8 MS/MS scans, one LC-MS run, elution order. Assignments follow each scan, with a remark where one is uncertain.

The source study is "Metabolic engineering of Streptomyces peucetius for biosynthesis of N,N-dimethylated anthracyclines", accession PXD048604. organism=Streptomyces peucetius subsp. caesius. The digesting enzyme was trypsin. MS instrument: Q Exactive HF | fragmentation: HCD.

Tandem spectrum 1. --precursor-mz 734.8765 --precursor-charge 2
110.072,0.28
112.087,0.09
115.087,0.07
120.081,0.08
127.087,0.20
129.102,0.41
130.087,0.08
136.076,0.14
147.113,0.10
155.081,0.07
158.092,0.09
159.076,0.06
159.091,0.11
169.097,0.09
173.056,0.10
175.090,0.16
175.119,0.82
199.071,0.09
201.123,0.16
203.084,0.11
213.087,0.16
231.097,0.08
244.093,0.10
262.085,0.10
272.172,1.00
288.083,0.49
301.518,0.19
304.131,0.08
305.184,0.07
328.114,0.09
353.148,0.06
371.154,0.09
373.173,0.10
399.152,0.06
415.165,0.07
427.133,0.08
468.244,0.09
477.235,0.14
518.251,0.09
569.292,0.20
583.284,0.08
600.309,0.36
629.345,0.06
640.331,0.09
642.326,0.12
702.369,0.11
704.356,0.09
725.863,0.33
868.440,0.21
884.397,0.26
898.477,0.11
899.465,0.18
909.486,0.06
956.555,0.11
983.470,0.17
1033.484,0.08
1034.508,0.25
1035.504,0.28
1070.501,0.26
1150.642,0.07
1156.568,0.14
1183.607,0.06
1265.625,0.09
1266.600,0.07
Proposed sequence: RGTGIDAVEWAHR with an M+1 precursor (60%)
Measured neutral mass: 1467.738 Da (M+1 peak)
Assignments: 175.119 (y1), 600.309 (b6), 725.863 (p-NH3(2+)), 110.072 (imm(H)), 868.440 (y7), 569.292 (y4), 899.465 (b9), 983.470 (y8), 1156.568 (b11), 159.091 (imm(W)), 158.092 (y1-NH3), 112.087 (imm(R-NH3)), 583.284 (b6-NH3)

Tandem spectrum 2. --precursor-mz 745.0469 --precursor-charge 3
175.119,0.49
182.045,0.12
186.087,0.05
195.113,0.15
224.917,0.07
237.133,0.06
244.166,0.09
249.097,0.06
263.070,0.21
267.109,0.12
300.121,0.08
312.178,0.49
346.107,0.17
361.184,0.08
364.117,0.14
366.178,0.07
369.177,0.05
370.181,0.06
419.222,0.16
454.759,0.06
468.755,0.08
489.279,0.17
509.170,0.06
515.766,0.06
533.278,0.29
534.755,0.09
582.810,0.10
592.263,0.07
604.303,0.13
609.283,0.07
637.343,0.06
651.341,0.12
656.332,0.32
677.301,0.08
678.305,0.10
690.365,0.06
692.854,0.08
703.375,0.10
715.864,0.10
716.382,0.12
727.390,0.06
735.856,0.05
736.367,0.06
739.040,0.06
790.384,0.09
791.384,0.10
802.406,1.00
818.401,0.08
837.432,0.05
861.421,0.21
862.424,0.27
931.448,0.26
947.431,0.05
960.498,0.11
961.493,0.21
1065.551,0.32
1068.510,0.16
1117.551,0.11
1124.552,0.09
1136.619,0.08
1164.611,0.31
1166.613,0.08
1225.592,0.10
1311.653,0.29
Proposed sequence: RLPHGEFVEVHEPLSQSDR with an M+1 precursor (99%)
Formula: C97H150N30O31
Measured neutral mass: 2232.119 Da (M+1 peak)
Order taken from the database: R1-E6, P13-L14, S15-D18
Assignments: 802.406 (y7), 175.119 (y1), 1065.551 (b9), 1164.611 (b10), 533.278 (b9(2+)), 931.448 (y8), 1068.510 (y9), 419.222 (b7(2+)), 267.109 (internal HE), 651.341 (b11(2+)), 715.864 (b12(2+)), 582.810 (b10(2+)), 534.755 (y9(2+)), 1136.619 (a10), 468.755 (b8(2+)), 592.263 (y5), 366.178 (internal EVH), 249.097 (internal HE-H2O), 237.133 (internal VH), 690.365 (b6), 739.040 (p-NH3(3+)), 837.432 (b7)

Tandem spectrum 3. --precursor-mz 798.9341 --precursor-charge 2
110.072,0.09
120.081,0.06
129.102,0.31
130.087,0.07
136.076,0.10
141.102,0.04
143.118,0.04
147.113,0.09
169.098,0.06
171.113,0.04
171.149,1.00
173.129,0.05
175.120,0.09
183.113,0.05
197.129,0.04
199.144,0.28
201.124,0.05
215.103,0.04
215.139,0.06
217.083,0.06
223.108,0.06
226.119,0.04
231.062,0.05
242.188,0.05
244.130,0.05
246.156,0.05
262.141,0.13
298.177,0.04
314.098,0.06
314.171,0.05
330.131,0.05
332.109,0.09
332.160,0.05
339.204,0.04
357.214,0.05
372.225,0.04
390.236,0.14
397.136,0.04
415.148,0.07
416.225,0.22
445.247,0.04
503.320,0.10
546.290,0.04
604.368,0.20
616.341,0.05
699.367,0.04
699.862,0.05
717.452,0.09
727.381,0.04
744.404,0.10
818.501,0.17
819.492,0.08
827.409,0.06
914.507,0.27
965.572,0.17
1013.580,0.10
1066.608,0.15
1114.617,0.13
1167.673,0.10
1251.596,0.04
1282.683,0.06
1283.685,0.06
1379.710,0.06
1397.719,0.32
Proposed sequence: VVDDTTFTITLKDK with an M+1 precursor (99%)
Formula: C71H118N16O25
Measured neutral mass: 1595.854 Da (M+1 peak)
Order taken from the database: none
Assignments: 171.149 (a2), 1397.719 (y12), 129.102 (y1-H2O), 199.144 (b2), 604.368 (y5), 818.501 (y7), 965.572 (y8), 1066.608 (y9), 390.236 (y3), 262.141 (y2), 503.320 (y4), 1167.673 (y10), 332.109 (internal DDT), 147.113 (y1), 717.452 (y6), 130.087 (y1-NH3), 120.081 (imm(F)), 1283.685 (y11 isotope), 217.083 (internal DT), 215.139 (internal TI), 1282.683 (y11), 1379.710 (y12-H2O), 314.098 (internal DDT-H2O), 314.171 (b3), 244.130 (y2-H2O), 330.131 (internal VDD), 357.214 (internal LKD), 242.188 (internal LK), 231.062 (internal DD), 215.103 (internal VD), 197.129 (internal TI-H2O), 372.225 (y3-H2O), 699.367 (y12(2+))

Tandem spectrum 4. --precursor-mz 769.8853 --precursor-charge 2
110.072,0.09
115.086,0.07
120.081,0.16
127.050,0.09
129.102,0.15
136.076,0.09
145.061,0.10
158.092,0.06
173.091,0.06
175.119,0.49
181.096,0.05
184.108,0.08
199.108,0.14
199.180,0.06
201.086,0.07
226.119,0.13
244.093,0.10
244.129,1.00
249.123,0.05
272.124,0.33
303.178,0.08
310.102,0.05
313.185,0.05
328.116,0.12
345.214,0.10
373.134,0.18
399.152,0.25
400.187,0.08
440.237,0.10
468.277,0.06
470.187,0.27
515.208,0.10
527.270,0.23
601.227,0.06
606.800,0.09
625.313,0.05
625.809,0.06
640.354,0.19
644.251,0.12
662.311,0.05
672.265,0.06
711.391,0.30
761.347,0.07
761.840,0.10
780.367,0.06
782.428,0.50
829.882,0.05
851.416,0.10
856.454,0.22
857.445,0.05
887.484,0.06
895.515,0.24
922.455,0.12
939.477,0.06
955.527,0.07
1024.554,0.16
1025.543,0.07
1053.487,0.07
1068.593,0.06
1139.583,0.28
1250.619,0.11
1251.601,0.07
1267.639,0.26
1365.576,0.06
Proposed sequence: (cam)-DVQDEIAALSHQR (70%)
Measured neutral mass: 1537.756 Da
Assignments: 244.129 (a2), 782.428 (y7), 175.119 (y1), 272.124 (b2), 711.391 (y6), 1139.583 (y10), 1267.639 (y11), 895.515 (y8), 527.270 (y4), 640.354 (y5), 373.134 (internal QDE), 1024.554 (y9), 644.251 (b5), 1250.619 (y11-NH3), 244.093 (internal QD), 440.237 (y3), 145.061 (a1), 515.208 (b4), 110.072 (imm(H)), 303.178 (y2), 400.187 (b3), 625.809 (y11-NH3(2+)), 158.092 (y1-NH3), 625.313 (y11-H2O(2+))

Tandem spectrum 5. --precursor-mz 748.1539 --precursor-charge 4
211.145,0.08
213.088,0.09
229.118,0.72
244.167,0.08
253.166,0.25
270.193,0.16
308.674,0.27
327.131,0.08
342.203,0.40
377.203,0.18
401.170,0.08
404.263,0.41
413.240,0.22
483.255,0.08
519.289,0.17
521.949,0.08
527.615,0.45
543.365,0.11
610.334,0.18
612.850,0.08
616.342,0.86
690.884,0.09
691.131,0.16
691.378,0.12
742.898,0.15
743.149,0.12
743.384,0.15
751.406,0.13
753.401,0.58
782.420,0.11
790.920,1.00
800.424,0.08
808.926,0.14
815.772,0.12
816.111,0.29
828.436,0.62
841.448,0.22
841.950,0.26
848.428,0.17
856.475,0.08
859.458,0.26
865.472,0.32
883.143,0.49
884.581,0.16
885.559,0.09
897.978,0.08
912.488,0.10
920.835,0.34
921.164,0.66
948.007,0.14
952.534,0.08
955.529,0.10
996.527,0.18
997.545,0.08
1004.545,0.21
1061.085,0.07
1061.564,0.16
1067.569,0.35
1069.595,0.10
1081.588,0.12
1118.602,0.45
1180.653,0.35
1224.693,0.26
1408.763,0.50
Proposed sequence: DILAMGARPVAVVDPLRFGAADHPDTKR with an M+1 precursor (85%) or DIIAMGARPVAVVDPLRFGAADHPDTKR with an M+1 precursor (5%)
Leucine and isoleucine cannot be told apart here.
Formula: C131H214N40O38S
Measured neutral mass: 2988.586 Da (M+1 peak)
Order taken from the database: D1-I2, G6-R8, P9-V13, P15-A21, T26-R28
Assignments under the best match: 790.920 (y14(2+)), 616.342 (y5), 229.118 (b2), 921.164 (y26(3+) isotope), 828.436 (b8), 753.401 (y6), 1408.763 (b14), 883.143 (y25(3+)), 527.615 (y14(3+)), 1118.602 (b22(2+)), 404.263 (y3), 342.203 (b3), 920.835 (y26(3+)), 816.111 (y23(3+) isotope), 308.674 (y5(2+)), 859.458 (y24(3+)), 413.240 (b4), 377.203 (y6(2+)), 519.289 (y4), 848.428 (y15(2+)), 270.193 (internal LR), 815.772 (y23(3+)), 213.088 (internal DP), 952.534 (b18-H2O(2+)), 211.145 (internal PL), 1061.085 (b21(2+))

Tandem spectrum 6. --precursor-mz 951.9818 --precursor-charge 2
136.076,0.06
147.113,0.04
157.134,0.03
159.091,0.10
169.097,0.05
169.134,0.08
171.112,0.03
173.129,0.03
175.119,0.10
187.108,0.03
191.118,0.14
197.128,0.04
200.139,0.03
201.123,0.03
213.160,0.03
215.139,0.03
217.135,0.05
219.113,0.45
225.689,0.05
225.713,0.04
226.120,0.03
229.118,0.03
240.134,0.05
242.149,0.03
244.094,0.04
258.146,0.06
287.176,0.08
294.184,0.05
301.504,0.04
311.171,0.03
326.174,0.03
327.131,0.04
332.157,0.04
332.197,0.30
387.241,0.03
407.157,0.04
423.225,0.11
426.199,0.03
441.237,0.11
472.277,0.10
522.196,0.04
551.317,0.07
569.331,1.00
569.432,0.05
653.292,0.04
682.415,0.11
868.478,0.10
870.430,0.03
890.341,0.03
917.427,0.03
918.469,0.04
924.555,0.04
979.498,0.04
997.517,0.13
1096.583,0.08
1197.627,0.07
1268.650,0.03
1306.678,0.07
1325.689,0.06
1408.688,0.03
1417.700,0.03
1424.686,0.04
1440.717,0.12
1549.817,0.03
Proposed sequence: FALMN(deam)GATVEGELPPVEK (90%)
Formula: C85H135N19O28S
Measured neutral mass: 1901.949 Da
Order taken from the database: F1-A2, G6-A7, G11-E12, P15-E17
Assignments: 569.331 (y5), 219.113 (b2), 332.197 (b3), 191.118 (a2), 997.517 (y9), 1440.717 (y14), 682.415 (y6), 423.225 (internal PPVE), 868.478 (y8), 472.277 (y4), 169.134 (internal PV-CO), 1096.583 (y10), 551.317 (y5-H2O), 1197.627 (y11), 1325.689 (y13), 258.146 (y2-H2O), 294.184 (internal PPV), 147.113 (y1), 197.128 (internal PV), 979.498 (y9-H2O), 244.094 (internal N(deam)GA), 173.129 (internal TV-CO), 326.174 (internal PVE), 201.123 (internal TV), 229.118 (internal VE)

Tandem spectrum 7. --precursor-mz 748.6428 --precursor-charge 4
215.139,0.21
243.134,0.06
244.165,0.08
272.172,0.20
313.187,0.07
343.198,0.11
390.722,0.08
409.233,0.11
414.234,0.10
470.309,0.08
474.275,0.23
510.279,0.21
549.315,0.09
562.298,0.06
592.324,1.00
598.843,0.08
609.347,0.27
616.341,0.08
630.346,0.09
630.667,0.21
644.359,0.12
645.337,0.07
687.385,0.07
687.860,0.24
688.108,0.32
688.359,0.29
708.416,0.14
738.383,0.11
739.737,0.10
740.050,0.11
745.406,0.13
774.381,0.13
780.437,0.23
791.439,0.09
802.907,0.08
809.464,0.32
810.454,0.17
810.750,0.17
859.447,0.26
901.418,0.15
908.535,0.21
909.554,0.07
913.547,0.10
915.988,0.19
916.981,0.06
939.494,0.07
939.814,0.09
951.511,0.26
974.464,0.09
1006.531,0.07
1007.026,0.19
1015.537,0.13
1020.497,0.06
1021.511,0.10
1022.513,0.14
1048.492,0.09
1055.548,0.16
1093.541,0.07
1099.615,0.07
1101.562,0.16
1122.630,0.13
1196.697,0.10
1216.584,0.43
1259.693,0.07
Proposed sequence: LEYRPDLVDDERAAATLDRFGALVER with an M+1 precursor (90%)
Formula: C130H208N38O43
Measured neutral mass: 2990.542 Da (M+1 peak)
Order taken from the database: L1-E2, Y3-R4, P5-D6, L7-D9, A13-D18, F20-E25
Assignments: 592.324 (y16(3+)), 1216.584 (b10), 688.108 (y24(4+) isotope), 688.359 (y24(4+) 2nd isotope), 687.860 (y24(4+)), 474.275 (y8(2+)), 215.139 (a2), 630.667 (y17(3+)), 1101.562 (b9), 1022.513 (b18(2+)), 774.381 (b6), 745.406 (y14(2+)), 739.737 (y20(3+)), 791.439 (y7), 549.315 (y15(3+)), 630.346 (y11-NH3(2+)), 939.494 (b25(3+)), 1259.693 (y11-NH3), 243.134 (b2), 562.298 (b4)

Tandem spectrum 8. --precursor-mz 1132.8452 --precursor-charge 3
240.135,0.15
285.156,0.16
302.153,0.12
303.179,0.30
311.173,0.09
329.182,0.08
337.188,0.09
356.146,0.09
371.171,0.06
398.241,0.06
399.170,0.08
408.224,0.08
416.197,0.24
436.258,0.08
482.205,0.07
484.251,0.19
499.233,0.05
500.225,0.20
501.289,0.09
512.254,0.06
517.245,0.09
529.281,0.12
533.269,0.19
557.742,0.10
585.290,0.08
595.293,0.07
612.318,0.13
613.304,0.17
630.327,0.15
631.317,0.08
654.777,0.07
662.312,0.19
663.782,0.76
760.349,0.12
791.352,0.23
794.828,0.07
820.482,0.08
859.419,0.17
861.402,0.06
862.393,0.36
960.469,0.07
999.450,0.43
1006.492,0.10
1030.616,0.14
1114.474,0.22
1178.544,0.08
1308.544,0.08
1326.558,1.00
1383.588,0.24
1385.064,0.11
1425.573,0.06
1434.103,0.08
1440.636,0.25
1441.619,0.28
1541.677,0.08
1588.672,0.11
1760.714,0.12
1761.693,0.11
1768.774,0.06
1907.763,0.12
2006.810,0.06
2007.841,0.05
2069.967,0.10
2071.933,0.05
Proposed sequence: MGINLTPEEKFEVFGDFDPDDHAEETEQR with an M+1 precursor (99%)
Formula: C147H215N37O54S
Measured neutral mass: 3395.514 Da (M+1 peak)
Order taken from the database: M1-I3, P7-E12, G15-D16, F17-D18, P19-D20, T26-E27, Q28-R29
Assignments: 1326.558 (y11), 663.782 (y11(2+)), 999.450 (y8), 862.393 (y7), 303.179 (y2), 1383.588 (y23(2+)), 416.197 (b4), 791.352 (y6), 1114.474 (y9), 500.225 (y8(2+)), 662.312 (y5), 533.269 (y4), 613.304 (b6-NH3), 285.156 (internal GIN), 630.327 (b6), 612.318 (b6-H2O), 1760.714 (y15), 760.349 (internal PEEKFE), 302.153 (b3), 529.281 (b5), 1907.763 (y16), 1588.672 (y13), 2069.967 (b18), 557.742 (y9(2+)), 501.289 (a5), 311.173 (internal NLT-H2O), 356.146 (internal PEE), 329.182 (internal NLT), 399.170 (b4-NH3), 1434.103 (y24(2+)), 1308.544 (y11-H2O), 654.777 (y11-H2O(2+)), 794.828 (y13(2+)), 398.241 (internal GINL), 512.254 (b5-NH3), 2006.810 (y17)